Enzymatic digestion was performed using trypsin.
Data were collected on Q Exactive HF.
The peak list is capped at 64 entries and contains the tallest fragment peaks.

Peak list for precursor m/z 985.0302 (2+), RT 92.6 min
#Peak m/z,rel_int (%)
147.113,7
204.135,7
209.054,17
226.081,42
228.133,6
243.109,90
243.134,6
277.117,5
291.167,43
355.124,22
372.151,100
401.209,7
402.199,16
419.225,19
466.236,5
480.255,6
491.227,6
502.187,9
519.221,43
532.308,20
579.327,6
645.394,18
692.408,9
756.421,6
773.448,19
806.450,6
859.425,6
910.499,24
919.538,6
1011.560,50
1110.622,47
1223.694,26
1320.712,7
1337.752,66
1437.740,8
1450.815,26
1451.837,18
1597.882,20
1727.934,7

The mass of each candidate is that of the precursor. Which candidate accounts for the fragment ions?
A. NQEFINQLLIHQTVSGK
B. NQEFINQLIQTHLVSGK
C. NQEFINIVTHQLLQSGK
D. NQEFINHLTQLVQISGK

C
Compare the matched b and y ions: 10 for A, 10 for B, 19 for C and 12 for D.

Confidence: 99%
Peak labels: {"b3": 372.15, "b2": 243.11, "y12": 1337.75, "y9": 1011.56, "y10": 1110.62, "b4": 519.22, "y3": 291.17, "b2-17": 226.08, "y11": 1223.69, "y13": 1450.82, "y8": 910.50, "b3-17": 355.12, "y14": 1597.88, "y5": 532.31, "y7": 773.45, "y4": 419.23, "y6": 645.39, "y4-17": 402.20, "b4-17": 502.19, "b12": 1437.74, "y2": 204.14, "y12-17": 1320.71, "y1": 147.11, "y4-18": 401.21, "b7": 859.43, "internal-THQL": 480.26, "y7-17": 756.42, "internal-IN": 228.13, "a4": 491.23, "internal-VTHQ": 466.24, "internal-EF": 277.12}